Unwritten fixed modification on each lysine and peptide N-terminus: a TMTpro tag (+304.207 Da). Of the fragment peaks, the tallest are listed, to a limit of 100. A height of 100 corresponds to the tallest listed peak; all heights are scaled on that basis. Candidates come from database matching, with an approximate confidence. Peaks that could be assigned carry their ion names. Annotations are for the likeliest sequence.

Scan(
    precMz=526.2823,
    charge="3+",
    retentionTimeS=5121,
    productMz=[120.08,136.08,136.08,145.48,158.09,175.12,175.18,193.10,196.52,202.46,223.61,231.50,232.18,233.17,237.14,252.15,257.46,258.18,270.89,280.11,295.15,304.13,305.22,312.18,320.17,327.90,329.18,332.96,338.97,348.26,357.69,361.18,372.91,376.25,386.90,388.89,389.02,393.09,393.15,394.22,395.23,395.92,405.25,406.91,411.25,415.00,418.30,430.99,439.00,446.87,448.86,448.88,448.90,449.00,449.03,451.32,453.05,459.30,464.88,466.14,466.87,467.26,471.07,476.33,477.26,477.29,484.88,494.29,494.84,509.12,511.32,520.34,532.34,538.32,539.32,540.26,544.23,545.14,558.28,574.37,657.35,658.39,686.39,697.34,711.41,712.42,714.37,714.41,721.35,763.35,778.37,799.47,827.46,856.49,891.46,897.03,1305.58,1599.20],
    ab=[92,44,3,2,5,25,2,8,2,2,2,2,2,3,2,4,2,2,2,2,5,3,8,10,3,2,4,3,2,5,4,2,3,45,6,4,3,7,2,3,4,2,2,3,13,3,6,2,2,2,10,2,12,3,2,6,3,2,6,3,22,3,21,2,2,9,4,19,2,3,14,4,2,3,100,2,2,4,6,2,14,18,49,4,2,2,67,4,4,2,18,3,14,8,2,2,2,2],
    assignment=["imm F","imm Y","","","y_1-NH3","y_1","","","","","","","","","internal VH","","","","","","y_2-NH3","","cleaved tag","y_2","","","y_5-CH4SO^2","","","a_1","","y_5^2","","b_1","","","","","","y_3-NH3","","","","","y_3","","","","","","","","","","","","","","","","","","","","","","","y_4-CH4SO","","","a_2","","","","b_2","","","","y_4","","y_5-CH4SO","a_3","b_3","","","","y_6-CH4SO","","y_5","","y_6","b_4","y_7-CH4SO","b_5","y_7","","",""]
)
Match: AYFLGYM[+15.9949]VHR (prob. 99%)
Calculated mass: 1575.8193 Da | Explained intensity: 70% | Bonds covered: 9 of 9 | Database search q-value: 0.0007 | Organism: Mus musculus | Measured neutral mass: 1575.825 Da

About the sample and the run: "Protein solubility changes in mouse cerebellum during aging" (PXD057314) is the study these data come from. The sample originates from Mus musculus. Experimental condition: run type: fraction series; material: cerebellum; fraction: 30. Digestion of the proteins employed trypsin. Recorded with HCD fragmentation (instrument: Orbitrap Exploris 480).